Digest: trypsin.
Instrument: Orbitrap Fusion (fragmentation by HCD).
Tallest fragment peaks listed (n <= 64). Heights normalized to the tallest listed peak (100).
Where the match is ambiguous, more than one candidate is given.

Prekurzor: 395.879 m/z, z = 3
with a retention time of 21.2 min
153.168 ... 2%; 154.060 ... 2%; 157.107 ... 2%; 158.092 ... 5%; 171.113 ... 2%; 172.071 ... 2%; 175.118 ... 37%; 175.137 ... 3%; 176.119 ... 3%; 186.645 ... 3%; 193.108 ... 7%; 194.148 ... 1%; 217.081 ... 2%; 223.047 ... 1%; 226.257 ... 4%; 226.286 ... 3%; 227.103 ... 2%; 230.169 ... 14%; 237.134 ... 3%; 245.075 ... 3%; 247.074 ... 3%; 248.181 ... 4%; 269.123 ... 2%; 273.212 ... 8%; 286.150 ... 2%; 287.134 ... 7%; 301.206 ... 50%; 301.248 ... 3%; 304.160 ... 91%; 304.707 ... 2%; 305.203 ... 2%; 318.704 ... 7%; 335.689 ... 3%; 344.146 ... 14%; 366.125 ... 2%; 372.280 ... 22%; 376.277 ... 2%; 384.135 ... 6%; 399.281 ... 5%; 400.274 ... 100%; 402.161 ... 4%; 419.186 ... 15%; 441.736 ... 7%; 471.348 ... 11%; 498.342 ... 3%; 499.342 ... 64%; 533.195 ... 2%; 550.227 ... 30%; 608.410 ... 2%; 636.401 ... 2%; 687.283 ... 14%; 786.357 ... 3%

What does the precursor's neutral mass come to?
Take the m/z, subtract 1.00728, multiply what remains by 3, and you get 1184.615 Da.

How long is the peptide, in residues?
Peptide length = 8 residues.

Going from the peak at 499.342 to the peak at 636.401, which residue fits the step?
Gap of 137.059 observed, consistent with residue mass 137.059 for histidine (H).

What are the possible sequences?
[+229.1629]-AVVHMDER (confidence 99%)

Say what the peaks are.
  175.118 y1
  304.160 y2
  419.186 y3
  550.227 y4
  687.283 y5
  344.146 y5^2
  786.357 y6
  301.206 b1
  400.274 b2
  499.342 b3
  636.401 b4
  318.704 b4^2
  441.736 b6^2
  157.107 y1-H2O
  158.092 y1-NH3
  286.150 y2-H2O
  287.134 y2-NH3
  402.161 y3-NH3
  533.195 y4-NH3
  273.212 a1
  372.280 a2
  471.348 a3
  608.410 a4
  217.081 internal-DE-CO
  237.134 internal-VH
  245.075 internal-DE
  247.074 internal-MD
  384.135 internal-HMD
  230.169 intact tag
  176.119 y1 isotope

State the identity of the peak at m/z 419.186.
The ion at m/z 419.186 is y3, corresponding to the last 3 residues (DER), charge 1+.

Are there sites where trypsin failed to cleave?
No, none.

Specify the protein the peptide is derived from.
ATP-dependent DNA/RNA helicase DHX36 (DHX36, Q9H2U1), residues 83 to 90.

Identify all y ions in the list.
y1, y2, y3, y4, y5 and y6.